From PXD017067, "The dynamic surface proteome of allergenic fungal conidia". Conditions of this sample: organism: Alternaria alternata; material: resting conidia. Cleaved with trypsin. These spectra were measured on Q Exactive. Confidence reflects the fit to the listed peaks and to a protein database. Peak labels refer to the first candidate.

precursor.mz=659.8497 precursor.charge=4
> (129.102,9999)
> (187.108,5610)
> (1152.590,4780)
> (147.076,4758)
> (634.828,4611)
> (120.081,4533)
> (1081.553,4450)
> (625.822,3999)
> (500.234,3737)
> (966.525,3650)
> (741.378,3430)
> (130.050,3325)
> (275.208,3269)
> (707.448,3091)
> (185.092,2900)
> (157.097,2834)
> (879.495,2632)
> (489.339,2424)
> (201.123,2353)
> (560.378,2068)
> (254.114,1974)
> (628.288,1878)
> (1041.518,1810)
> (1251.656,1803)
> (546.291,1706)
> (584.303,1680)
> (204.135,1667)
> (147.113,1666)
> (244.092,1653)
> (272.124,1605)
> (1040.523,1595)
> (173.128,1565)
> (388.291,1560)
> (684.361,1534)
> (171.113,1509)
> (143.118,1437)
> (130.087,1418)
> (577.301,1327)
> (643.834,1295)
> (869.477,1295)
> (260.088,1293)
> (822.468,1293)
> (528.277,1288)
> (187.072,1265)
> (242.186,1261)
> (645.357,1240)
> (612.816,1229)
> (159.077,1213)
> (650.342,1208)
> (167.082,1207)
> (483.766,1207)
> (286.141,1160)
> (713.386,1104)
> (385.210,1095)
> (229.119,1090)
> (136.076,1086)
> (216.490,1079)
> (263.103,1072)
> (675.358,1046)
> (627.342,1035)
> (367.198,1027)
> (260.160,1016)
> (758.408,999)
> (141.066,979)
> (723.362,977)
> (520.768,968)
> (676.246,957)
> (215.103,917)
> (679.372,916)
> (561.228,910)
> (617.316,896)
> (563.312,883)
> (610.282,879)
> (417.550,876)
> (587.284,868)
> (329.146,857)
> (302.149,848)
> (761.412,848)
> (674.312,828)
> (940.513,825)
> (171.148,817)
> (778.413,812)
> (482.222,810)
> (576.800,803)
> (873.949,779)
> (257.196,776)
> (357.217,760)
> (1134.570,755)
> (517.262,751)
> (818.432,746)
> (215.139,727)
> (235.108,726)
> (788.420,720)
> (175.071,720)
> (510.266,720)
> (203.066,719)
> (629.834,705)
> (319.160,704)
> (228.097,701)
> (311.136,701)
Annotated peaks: {"120.081": "immonium F", "129.102": "y1-H2O+", "130.087": "y1-NH3+", "141.066": "internal AS-H2O", "143.118": "internal VA-CO", "147.076": "internal SS-CO", "147.113": "y1+", "157.097": "a2+", "159.077": "internal AS", "167.082": "b2-H2O+", "171.113": "internal VA", "173.128": "internal SL-CO", "175.071": "internal SS", "185.092": "b2+", "187.072": "internal AD", "201.123": "internal SL", "203.066": "internal DS", "215.139": "internal TI", "229.119": "internal LD", "235.108": "internal DF-CO", "242.186": "internal LK", "244.092": "internal DQ", "254.114": "b3-H2O+", "257.196": "y2-H2O+", "260.088": "internal DSG", "263.103": "internal DF", "272.124": "b3+", "275.208": "y2+", "286.141": "internal VAD", "367.198": "b4-H2O+", "385.210": "b4+", "388.291": "y3+", "482.222": "b5-H2O+", "483.766": "y9++", "489.339": "y4+", "500.234": "b5+", "560.378": "y5+", "576.800": "y11++", "584.303": "b12-H2O++", "610.282": "b6-H2O+", "628.288": "b6+", "634.828": "b13-H2O++", "643.834": "b13++", "684.361": "b14-H2O++", "707.448": "y6+", "713.386": "a7+", "723.362": "b7-H2O+", "741.378": "b7+", "778.413": "b16++", "822.468": "y7+", "869.477": "b8+", "879.495": "y8+", "940.513": "b9+", "966.525": "y9+", "1081.553": "y10+", "1134.570": "y11-H2O+", "1152.590": "y11+", "1251.656": "y12+"}
Leading candidate: PSSLDQLKASGTTVVADSGDFATIKK
Probability: 0.99
Molecular formula: C114H190N30O41
Calculated mass: 2635.3705 Da
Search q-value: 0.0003
Protein: Transaldolase (AA0117_g5183, A0A177DIQ1)
Observed mass: 2635.370 Da